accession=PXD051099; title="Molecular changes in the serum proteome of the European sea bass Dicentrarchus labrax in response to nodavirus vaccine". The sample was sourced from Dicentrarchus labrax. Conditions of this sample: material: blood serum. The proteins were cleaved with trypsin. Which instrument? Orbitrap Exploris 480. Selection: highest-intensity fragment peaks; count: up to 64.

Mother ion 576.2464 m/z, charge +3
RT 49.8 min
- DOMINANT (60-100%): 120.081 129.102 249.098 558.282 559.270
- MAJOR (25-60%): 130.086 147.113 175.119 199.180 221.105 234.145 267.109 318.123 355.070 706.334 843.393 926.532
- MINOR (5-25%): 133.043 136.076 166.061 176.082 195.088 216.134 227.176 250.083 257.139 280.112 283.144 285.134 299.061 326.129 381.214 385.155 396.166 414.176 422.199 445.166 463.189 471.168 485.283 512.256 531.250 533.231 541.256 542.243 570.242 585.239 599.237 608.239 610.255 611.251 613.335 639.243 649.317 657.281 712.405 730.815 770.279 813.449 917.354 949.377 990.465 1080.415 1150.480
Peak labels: 147.113: y(1)+ +K | 234.145: y(2)+ +S | 381.214: y(3)+ +F | 512.256: y(4)+ +M | 649.317: y(5)+ +H | 706.334: y(6)+ +G | 843.393: y(7)+ +H | 422.199: y(7)++ | 990.465: y(8)+ +F | 1150.480: y(9)+ +C(+57.02) | 657.281: y(10)++ +Y | 730.815: y(11)++ +F | 533.231: y(12)+++ +H | 267.109: b(2)+ +EH | 414.176: b(3)+ +F | 608.239: b(9)++ | 129.102: y(1)-H2O+ | 130.086: y(1)-NH3+ | 216.134: y(2)-H2O+ | 249.098: b(2)-H2O+ | 396.166: b(3)-H2O+ | 599.237: b(9)-H2O++ | 570.242: precursor-H2O+++ | 195.088: internal-HG | 257.139: internal-HF-CO | 285.134: internal-HF | 326.129: internal-GHM | 445.166: internal-C(+57.02)FH | 463.189: internal-HGHM | 471.168: internal-FYC(+57.02) | 120.081: Imm-F | 133.043: Imm-C(cam) | 136.076: Imm-Y
Candidates, best first:
  EHFYC(+57.02)FHGHMFSK	confident
Modified residues: carbamidomethylation on C5
Elemental formula: C80H103N21O19S2
Precursor error: -0.4 ppm
Explained intensity: 55%
Neutral mass: 1725.717 Da
Cleavage: one end was not made by the enzyme